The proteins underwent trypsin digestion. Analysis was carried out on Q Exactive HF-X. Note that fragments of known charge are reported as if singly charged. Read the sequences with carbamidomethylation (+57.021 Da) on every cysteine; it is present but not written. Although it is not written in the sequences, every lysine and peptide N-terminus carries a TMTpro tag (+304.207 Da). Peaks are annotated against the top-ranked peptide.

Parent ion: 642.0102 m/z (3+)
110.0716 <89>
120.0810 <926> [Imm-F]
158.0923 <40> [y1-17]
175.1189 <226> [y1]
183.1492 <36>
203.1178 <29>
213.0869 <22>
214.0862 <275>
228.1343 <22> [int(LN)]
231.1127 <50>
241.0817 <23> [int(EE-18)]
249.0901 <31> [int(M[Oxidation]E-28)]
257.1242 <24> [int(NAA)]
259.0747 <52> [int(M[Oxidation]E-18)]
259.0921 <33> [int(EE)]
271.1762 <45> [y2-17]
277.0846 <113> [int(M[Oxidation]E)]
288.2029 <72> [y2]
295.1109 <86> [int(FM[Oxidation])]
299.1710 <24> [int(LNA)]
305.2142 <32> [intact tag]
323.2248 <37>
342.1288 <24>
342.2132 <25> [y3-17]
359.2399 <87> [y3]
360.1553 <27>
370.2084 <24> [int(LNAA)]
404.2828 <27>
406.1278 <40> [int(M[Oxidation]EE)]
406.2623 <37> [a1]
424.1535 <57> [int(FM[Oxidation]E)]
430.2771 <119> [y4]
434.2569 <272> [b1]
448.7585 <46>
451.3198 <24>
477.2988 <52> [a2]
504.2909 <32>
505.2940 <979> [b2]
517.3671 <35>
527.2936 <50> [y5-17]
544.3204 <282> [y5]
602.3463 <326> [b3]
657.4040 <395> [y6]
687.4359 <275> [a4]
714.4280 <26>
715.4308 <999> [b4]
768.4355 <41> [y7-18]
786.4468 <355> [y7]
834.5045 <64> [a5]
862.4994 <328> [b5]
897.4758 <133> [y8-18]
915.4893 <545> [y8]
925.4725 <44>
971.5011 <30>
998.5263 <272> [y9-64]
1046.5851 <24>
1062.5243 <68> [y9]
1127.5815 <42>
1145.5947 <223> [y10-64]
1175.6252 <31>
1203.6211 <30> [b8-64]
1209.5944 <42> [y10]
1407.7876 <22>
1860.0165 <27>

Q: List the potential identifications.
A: EAPIFM[Oxidation]EELNAALR (0.99)

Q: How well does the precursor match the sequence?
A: The expected m/z is 642.0105, making the error -0.5 ppm.

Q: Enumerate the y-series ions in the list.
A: y1, y2, y3, y4, y5, y6, y7, y8, y9 and y10.

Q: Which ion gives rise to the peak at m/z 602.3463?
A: Ion: b3. m/z: 602.3463. Corresponds to the first 3 residues (EAP), charge 1+.

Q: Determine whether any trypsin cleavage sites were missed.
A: There are none.